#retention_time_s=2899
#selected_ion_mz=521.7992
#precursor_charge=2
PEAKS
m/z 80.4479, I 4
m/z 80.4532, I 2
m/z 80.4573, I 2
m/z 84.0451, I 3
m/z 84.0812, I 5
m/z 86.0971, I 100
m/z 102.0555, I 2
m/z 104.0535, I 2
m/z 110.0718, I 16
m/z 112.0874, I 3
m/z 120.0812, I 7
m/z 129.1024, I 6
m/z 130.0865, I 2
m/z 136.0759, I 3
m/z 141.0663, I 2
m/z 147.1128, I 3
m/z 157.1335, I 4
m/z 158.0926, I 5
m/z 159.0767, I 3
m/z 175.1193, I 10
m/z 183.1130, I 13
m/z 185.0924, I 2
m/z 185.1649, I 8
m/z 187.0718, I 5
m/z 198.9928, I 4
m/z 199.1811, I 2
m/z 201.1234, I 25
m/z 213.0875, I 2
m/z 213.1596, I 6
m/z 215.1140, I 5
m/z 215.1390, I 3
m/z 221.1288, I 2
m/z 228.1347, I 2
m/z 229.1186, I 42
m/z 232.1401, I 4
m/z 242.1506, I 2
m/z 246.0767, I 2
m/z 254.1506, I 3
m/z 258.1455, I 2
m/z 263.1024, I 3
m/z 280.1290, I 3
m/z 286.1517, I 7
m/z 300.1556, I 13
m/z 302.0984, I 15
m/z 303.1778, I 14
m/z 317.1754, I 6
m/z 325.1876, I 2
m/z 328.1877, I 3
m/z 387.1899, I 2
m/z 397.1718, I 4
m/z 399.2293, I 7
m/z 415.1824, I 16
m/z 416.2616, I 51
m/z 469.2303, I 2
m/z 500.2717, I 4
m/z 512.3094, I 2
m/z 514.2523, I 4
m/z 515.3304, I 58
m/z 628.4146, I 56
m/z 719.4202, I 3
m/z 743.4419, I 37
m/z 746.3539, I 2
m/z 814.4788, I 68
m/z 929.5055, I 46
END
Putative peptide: LDADLVIAGR
ID confidence: near certain, 99%
Modifications: none
Molecular formula: C45H79N13O15
Precursor error: +1.9 ppm
Share of listed intensity explained: 81%
Bond coverage: 9 of 9
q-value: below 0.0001
Fragment annotation:
* 86.0971 = Imm-L/I
* 814.4788 = y8
* 515.3304 = y5
* 628.4146 = y6
* 416.2616 = y4
* 929.5055 = y9
* 229.1186 = b2
* 743.4419 = y7
* 201.1234 = a2
* 415.1824 = b4
* 302.0984 = internal-DAD
* 303.1778 = y3
* 300.1556 = b3
* 175.1193 = y1
* 185.1649 = internal-LV-CO
* 286.1517 = y3-NH3
* 213.1596 = internal-LV
* 158.0926 = y1-NH3
* 215.1140 = y2-NH3
* 187.0718 = internal-DA
* 397.1718 = b4-H2O
* 232.1401 = y2
* 159.0767 = internal-DA-CO
* 112.0874 = Imm-R-NH3
* 328.1877 = internal-DLV
* 242.1506 = internal-IAG
* 387.1899 = a4

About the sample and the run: Experimental condition: organism: Treponema phagedenis; material: cell pellet. Digestion of the proteins employed trypsin. MS/MS acquired on Q Exactive.